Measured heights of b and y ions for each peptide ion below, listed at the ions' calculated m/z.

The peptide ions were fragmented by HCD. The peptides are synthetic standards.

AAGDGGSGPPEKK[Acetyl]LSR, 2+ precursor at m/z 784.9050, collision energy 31
1254.6801;27 <y12>|1197.6586;21 <y11>|1140.6372;22 <y10>
1053.6051;81 <y9>|996.5837;94 <y8>|899.5309;49 <y7>
749.3864;36 <y15^2>|713.8679;82 <y14^2>|685.3572;24 <y13^2>
673.4355;11 <y5>|627.8437;100 <y12^2>|599.3329;23 <y11^2>
570.8222;30 <y10^2>|545.3406;23 <y4>|527.3062;27 <y9^2>
498.7955;44 <y8^2>|375.2350;31 <y3>|315.1299;6 <b4>
262.1510;10 <y2>|175.1190;11 <y1>|143.0815;12 <b2>

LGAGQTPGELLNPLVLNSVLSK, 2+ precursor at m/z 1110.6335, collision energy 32
1794.0371;10 <y17>|1692.9895;83 <y16>|1595.9366;8 <y15>
1538.9152;5 <y14>|1460.8108;6 <b15>|1409.8727;18 <y13>
1361.7423;3 <b14>|1296.7886;28 <y12>|1183.7045;45 <y11>
1151.6055;15 <b12>|1069.6616;100 <y10>|1037.5626;8 <b11>
972.6088;6 <y9>|924.4785;11 <b10>|897.5222;7 <y17^2>
859.5247;26 <y8>|846.9984;17 <y16^2>|811.3945;10 <b9>
760.4564;66 <y7>|705.4399;7 <y13^2>|682.3519;2 <b8>
647.3723;34 <y6>|625.3304;14 <b7>|533.3293;18 <y5>
528.2776;38 <b6>|446.2973;10 <y4>|427.2299;17 <b5>
347.2289;29 <y3>|299.1714;10 <b4>|242.1499;11 <b3>
234.1448;18 <y2>|171.1128;8 <b2>|147.1128;5 <y1>

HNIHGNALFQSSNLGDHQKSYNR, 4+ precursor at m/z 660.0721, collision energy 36
1217.6022;5 <y10>|1104.5181;18 <y9>|1047.4966;3 <y8>
1004.5061;3 <b9>|932.4697;15 <y7>|890.9217;11 <y15^2>
857.4377;12 <b8>|817.3875;6 <y14^2>|795.4108;11 <y6>
758.3651;3 <y20^3>|753.3582;22 <y13^2>|744.3536;23 <b7>
710.8395;4 <b13^2>|709.8422;11 <y12^2>|673.3165;5 <b6>
667.3522;15 <y5>|666.3262;7 <y11^2>|609.3047;8 <y10^2>
559.2736;2 <b5>|552.7627;6 <y9^2>|539.2573;25 <y4>
502.7567;2 <b9^2>|502.2521;8 <b4>|466.7385;12 <y7^2>
452.2252;6 <y3>|429.2225;15 <b8^2>|372.6805;100 <b7^2>
365.1932;6 <b3>|337.1619;71 <b6^2>|289.1619;3 <y2>
280.1404;8 <b5^2>|252.1091;8 <b2>|251.6297;6 <b4^2>
175.1190;8 <y1>

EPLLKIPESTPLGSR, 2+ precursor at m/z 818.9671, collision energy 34
1410.8315;2 <y13>|1297.7474;6 <y12>|1184.6633;16 <y11>
1056.5684;27 <y10>|943.4843;100 <y9>|846.4316;2 <y8>
717.3890;9 <y7>|694.4498;8 <b6>|630.3569;2 <y6>
581.3657;2 <b5>|529.3093;5 <y5>|472.2458;2 <y9^2>
453.2708;7 <b4>|340.1867;7 <b3>|319.1725;1 <y3>
227.1026;3 <b2>|175.1190;6 <y1>

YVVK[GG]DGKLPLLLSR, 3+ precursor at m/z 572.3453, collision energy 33
1111.6833;17 <y10>|1017.5728;10 <b8>|996.6564;12 <y9>
904.4887;5 <b7>|811.5400;14 <y7>|776.4827;11 <y13^2>
727.4425;45 <b12^2>|726.9485;59 <y12^2>|719.3723;4 <b5>
698.4559;100 <y6>|677.4142;27 <y11^2>|601.4032;20 <y5>
509.2900;4 <b8^2>|488.3191;30 <y4>|375.2350;16 <y3>
362.2074;4 <b3>|349.7316;21 <y6^2>|263.1390;25 <b2>
175.1190;15 <y1>

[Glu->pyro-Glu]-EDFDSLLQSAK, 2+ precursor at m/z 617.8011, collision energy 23
861.4677;27 <y8>|802.3618;16 <b7>|746.4407;49 <y7>
689.2777;17 <b6>|659.4086;43 <y6>|576.1936;37 <b5>
546.3246;100 <y5>|504.7717;8 <y9^2>|489.1616;27 <b4>
433.2405;54 <y4>|374.1347;16 <b3>|305.1819;48 <y3>
218.1499;9 <y2>|147.1128;14 <y1>

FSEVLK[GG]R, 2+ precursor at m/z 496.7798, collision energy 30
845.4839;83 <y6>|758.4519;100 <y5>|629.4093;69 <y4>
530.3409;81 <y3>|423.2456;10 <y6^2>|417.2568;25 <y2>
364.1503;19 <b3>|235.1077;36 <b2>|175.1190;27 <y1>

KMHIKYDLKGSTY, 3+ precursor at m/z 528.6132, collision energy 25
1074.5466;4 <y9>|946.4517;27 <y8>|783.3883;25 <y7>
728.3687;100 <y12^2>|701.8792;75 <b12^2>|668.3614;27 <y6>
662.8484;77 <y11^2>|651.3553;20 <b11^2>|638.3807;15 <b5>
607.8394;4 <b10^2>|594.3190;20 <y10^2>|579.3286;9 <b9^2>
555.2773;12 <y5>|537.7769;20 <y9^2>|515.2811;10 <b8^2>
510.2857;28 <b4>|473.7295;22 <y8^2>|458.7391;33 <b7^2>
401.2256;28 <b6^2>|397.2016;12 <b3>|319.6940;38 <b5^2>
283.1288;15 <y2>|260.1427;11 <b2>|182.0812;83 <y1>

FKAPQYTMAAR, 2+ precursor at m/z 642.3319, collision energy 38
1008.4931;48 <y9>|937.4560;100 <y8>|840.4033;22 <y7>
712.3447;36 <y6>|549.2814;16 <y5>|469.2317;11 <y8^2>
448.2337;7 <y4>|347.2078;29 <b3>|317.1932;5 <y3>
276.1707;24 <b2>|246.1561;3 <y2>|175.1190;16 <y1>

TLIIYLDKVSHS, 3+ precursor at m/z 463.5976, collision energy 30
1061.5626;13 <y9>|948.4785;97 <y8>|785.4152;57 <y7>
672.3311;48 <y6>|644.3690;8 <y11^2>|587.8270;66 <y10^2>
557.3042;20 <y5>|531.2849;75 <y9^2>|474.7429;100 <y8^2>
429.2092;16 <y4>|393.2112;18 <y7^2>|330.1408;27 <y3>
328.2231;11 <b3>|243.1088;50 <y2>|215.1390;77 <b2>
106.0499;16 <y1>